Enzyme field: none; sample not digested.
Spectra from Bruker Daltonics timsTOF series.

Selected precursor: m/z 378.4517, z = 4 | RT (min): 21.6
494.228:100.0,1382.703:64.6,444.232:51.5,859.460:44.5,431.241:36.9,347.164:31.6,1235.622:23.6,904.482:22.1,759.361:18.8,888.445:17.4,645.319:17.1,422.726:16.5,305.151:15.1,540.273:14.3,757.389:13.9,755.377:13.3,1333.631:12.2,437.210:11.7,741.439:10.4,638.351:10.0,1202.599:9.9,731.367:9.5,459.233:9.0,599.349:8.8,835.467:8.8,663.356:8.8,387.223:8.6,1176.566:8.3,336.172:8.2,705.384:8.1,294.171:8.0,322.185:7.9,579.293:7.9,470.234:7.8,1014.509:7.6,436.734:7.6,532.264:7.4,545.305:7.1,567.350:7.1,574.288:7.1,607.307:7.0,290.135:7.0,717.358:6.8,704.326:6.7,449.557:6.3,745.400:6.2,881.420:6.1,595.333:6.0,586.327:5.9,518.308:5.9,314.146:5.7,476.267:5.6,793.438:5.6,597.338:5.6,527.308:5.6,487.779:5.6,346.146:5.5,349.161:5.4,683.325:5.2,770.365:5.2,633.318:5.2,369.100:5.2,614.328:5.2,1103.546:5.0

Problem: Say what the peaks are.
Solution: y2 +RF 322.185, y3 +D 437.210, y4 +G 494.228, y5 +I 607.307, y8^2 +RWN 532.264, y10 +YR 1382.703, b6 904.482, y2-NH3 305.151, y6-NH3 704.326, y9-NH3 1202.599, y10-NH3^2 683.325, b3-NH3 431.241, b4-NH3^2 294.171, b5-NH3^2 387.223, b6-NH3^2 444.232, b9-H2O^2 586.327, int YRR 476.267

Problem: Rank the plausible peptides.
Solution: KYRRWNIGDRF
Confidence: 0.99
Other possibilities: none

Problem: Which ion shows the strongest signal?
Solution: The peak at m/z 494.228 is assigned to y4, which represents the last 4 residues (GDRF), charge 1+.